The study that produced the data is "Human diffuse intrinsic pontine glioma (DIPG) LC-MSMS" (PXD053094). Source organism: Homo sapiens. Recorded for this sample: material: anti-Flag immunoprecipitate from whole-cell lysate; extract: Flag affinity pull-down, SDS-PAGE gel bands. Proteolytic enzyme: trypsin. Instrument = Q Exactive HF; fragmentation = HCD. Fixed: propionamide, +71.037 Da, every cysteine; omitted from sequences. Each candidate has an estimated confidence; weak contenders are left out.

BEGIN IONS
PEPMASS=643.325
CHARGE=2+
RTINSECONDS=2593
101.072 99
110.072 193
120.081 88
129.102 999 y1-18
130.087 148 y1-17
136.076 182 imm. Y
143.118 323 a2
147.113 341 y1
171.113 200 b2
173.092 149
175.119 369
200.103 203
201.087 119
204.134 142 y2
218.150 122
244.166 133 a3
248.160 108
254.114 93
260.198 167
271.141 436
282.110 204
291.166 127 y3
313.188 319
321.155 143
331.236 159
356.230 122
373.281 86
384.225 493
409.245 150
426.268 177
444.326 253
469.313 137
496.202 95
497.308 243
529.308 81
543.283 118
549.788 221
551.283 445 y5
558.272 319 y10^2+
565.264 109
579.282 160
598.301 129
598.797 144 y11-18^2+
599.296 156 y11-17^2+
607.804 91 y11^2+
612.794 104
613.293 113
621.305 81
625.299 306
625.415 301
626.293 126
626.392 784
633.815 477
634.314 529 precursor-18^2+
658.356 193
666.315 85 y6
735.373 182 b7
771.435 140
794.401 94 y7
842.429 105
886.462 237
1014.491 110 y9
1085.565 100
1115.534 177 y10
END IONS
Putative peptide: AVTGYKDPYSGK - high, 99%
Mods: none
Calculated mass: 1284.6350 Da
Intensity explained: 36%
Bonds covered: 9 of 11
From protein: Plectin (PLEC, Q15149)
Location: 4147-4158
Species: Homo sapiens
Neutral mass: 1284.635 Da
Order not shown by the fragments: G4-Y5, P8-Y9